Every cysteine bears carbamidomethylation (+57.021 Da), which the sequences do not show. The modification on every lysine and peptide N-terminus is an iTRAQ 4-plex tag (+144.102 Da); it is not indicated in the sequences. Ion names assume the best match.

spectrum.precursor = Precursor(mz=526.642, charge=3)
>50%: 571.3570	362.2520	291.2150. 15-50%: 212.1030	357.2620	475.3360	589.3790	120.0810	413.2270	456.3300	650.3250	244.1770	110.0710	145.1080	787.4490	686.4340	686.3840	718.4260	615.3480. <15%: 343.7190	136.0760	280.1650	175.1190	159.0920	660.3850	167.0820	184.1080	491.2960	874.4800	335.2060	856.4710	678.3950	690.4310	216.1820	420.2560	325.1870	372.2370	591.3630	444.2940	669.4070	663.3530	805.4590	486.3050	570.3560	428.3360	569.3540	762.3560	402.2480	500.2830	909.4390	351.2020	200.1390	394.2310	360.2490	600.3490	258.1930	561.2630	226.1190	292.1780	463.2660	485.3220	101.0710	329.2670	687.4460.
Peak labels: imm. F at 120.0810; intact tag at 145.1080; internal PN-CO at 184.1080; internal PN at 212.1030; a1 at 216.1820; b1 at 244.1770; y1 at 291.2150; internal PNI at 325.1870; a2 at 329.2670; y5-NH3(2+) at 335.2060; y5(2+) at 343.7190; b2 at 357.2620; y2 at 362.2520; a3 at 428.3360; b3 at 456.3300; y3 at 475.3360; b4 at 571.3570; y4 at 589.3790; y5-NH3 at 669.4070; y5 at 686.4340; a5 at 690.4310; b5 at 718.4260; b6-H2O at 787.4490; b6 at 805.4590; b7-H2O at 874.4800
Candidates:
  VIVDFSSPNIAK - 99%
Modifications: only the fixed ones
Precursor neutral mass: 1576.904 Da
Stretches of unproven order: none

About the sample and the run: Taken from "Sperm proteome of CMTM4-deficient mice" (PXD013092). The biological source of the sample is Mus musculus. Experimental condition: material: sperm; itraq mix: Cmtm4 knockout and wild type. Digest: trypsin. The data come from Q Exactive.